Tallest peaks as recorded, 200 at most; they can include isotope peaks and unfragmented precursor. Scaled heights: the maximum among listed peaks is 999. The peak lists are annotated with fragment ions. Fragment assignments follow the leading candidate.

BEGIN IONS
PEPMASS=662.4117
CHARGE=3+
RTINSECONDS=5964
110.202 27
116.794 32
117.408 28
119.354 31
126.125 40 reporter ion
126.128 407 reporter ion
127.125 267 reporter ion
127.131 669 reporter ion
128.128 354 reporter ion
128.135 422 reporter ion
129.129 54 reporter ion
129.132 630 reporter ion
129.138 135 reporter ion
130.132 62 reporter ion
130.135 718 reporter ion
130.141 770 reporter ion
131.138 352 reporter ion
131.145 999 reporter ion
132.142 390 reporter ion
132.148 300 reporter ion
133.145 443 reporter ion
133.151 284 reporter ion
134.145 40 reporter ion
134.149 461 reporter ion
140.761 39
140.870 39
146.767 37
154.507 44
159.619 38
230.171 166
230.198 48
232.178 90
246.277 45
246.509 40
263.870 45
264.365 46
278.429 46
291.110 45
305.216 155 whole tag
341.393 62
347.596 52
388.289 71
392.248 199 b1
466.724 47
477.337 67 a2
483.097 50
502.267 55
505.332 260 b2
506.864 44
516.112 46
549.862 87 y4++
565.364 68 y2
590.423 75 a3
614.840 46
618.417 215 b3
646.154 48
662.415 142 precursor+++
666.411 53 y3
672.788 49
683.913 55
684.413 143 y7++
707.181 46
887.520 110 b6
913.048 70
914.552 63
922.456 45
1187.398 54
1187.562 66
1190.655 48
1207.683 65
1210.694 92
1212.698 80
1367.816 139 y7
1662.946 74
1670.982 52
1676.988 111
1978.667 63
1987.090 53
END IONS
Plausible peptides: {"(+304.21)-SILPGDK(+304.21)TNK(+304.21)": "99%"}
PTMs: a TMTpro tag on the N-terminus, a TMTpro tag on K7 and a TMTpro tag on K10
Precursor error: -0.3 ppm
Backbone bonds with an ion: 6 of 9
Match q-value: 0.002
From protein: Serine/threonine-protein kinase PAK 1 (Pak1, O88643)
Location: 57-66
Taxon: Mus musculus

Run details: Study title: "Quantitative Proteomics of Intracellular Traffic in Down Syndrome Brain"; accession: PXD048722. Organism: Mus musculus. Digestion protease: trypsin. Instrument for these spectra: Orbitrap Fusion.